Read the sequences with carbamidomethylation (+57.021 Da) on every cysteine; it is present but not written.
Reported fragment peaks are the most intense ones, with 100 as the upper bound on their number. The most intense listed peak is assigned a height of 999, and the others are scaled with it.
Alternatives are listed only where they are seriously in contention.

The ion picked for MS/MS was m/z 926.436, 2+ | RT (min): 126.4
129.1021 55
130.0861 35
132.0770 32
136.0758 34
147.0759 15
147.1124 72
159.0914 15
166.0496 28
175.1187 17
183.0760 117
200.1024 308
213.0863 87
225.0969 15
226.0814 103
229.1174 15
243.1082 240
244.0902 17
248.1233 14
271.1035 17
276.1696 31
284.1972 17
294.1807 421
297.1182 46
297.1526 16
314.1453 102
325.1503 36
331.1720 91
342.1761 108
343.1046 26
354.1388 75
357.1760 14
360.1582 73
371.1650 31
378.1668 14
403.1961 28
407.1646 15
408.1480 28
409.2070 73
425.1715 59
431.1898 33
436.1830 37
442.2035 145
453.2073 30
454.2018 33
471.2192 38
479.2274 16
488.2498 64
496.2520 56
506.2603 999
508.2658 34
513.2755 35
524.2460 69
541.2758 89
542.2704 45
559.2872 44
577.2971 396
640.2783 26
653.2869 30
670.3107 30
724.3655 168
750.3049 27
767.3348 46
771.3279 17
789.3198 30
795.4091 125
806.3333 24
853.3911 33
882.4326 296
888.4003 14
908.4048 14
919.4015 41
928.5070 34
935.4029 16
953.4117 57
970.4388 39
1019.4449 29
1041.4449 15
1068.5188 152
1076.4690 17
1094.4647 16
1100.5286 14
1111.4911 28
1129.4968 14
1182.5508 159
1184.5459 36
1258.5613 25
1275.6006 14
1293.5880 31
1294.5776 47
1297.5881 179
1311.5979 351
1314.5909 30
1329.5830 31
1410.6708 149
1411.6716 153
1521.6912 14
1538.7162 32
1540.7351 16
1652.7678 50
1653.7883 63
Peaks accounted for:
y1	147.11
y2	294.18
y3	409.21
y4	506.26
y5	577.30
y6	724.37
y7	795.41
y8	882.43
y9	1068.52
y10	1182.55
y11	1311.60
y12	1410.67
y13	1538.72
y14	1652.77
b2	200.10
b3	314.15
b4	442.20
b5	541.28
b6	670.31
b8	970.44
y1-H2O	129.10
y1-NH3	130.09
y2-H2O	276.17
y4-H2O	488.25
y5-H2O	559.29
y11-H2O	1293.59
y11-NH3	1294.58
y13-NH3	1521.69
b2-NH3	183.08
b3-NH3	297.12
b5-NH3	524.25
b6-NH3	653.29
b7-NH3	767.33
b8-NH3	953.41
b12-NH3	1329.58
a5	513.28
internal-PD	213.09
internal-EN-H2O	226.08
internal-VE	229.12
internal-QN	243.11
internal-EN	244.09
internal-NQV	342.18
internal-QVE	357.18
internal-QNQ	371.17
internal-FAPD	431.19
internal-NQVE	471.22
imm. W	159.09
y12 iso1	1411.67
Sequence: AQNQVENWSAFAPDFK
Probability: 0.99
Modified residues: none
Calculated mass: 1850.8588 Da
Explained intensity: 78%
Taxon: Homo sapiens
Residues whose order the peaks leave open: A1-Q2

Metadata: The sample was taken from Homo sapiens. Fragmentation method: HCD.